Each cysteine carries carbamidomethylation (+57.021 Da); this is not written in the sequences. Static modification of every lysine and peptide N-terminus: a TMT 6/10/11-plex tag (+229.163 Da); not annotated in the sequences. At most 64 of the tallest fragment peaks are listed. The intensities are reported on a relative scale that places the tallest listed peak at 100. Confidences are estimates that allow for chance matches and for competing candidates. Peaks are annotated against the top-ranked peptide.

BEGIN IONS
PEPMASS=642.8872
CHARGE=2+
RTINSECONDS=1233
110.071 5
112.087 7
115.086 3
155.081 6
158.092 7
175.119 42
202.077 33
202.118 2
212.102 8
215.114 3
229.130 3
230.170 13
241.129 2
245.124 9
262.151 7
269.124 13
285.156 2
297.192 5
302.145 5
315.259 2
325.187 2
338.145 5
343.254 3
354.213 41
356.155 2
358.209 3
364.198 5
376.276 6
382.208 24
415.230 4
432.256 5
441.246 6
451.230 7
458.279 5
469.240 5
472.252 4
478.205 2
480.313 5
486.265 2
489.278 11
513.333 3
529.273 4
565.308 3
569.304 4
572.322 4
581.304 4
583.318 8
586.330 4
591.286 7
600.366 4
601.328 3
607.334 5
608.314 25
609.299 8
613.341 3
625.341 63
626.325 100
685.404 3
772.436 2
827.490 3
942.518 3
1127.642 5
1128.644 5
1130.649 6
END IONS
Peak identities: 376.28 is y1 +K, 513.33 is y2 +H, 600.37 is y3 +S, 827.49 is y5 +NI, 942.52 is y6 +D, 343.25 is b1 +L, 458.28 is b2 +D, 572.32 is b3 +N, 685.40 is b4 +I, 772.44 is b5 +S, 315.26 is a1, 110.07 is imm. H, 230.17 is whole tag
Sequence: LDNISHK (65%)
Observed mass: 1283.760 Da

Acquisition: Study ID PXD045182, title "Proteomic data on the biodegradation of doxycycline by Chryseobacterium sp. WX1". The biological material was derived from Chryseobacterium sp. P567. Recorded for this sample: strain: WX1; material: cells; time: 24 h; medium: doxycycline degradation medium. The peptides come from proteins digested with trypsin. For these measurements the instrument was Orbitrap Exploris 480 and fragmentation was done by HCD.